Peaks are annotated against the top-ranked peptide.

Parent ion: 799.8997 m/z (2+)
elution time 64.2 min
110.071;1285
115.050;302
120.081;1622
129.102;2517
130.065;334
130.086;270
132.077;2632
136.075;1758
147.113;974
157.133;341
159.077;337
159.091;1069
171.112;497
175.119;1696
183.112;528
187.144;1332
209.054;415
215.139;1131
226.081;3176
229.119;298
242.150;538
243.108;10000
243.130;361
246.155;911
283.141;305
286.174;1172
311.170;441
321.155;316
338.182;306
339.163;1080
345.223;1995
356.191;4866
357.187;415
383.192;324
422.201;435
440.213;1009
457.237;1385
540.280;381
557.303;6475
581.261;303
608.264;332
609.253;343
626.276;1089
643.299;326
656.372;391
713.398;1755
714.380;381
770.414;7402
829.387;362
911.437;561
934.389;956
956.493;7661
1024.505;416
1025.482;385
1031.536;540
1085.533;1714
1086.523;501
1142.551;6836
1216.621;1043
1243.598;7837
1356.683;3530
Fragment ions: 175.119 y1 +R, 246.155 y2 +A, 345.223 y3 +V, 557.303 y5 +PD, 656.372 y6 +V, 713.398 y7 +G, 770.414 y8 +G, 956.493 y9 +W, 1085.533 y10 +E, 1142.551 y11 +G, 1243.598 y12 +T, 1356.683 y13 +L, 243.108 b2 +NQ, 356.191 b3 +L, 457.237 b4 +T, 643.299 b6 +GE, 829.387 b7 +W, 540.280 y5-NH3, 226.081 b2-NH3, 338.182 b3-H2O, 339.163 b3-NH3, 440.213 b4-NH3, 626.276 b6-NH3, 115.050 internal GG, 159.077 internal TG, 171.112 internal VA, 187.144 internal LT-CO, 215.139 internal LT, 242.150 internal QL, 311.170 internal GGVP, 383.192 internal PDVA, 159.091 imm(W)
Proposed peptide: NQLTGEWGGVPDVAR
Probability correct: 0.99
Precursor mass error: -0.0 ppm
Share of listed intensity explained: 78%
Cleavages seen: 12 of 14
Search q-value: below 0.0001
Organism: Nasonia vitripennis
Stretches of unproven order: N1-Q2, P11-D12

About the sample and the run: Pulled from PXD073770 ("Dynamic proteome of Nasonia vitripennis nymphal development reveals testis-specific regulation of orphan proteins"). Source species: Nasonia vitripennis. Protein digestion was performed with trypsin. Mass spectrometer: Q Exactive HF.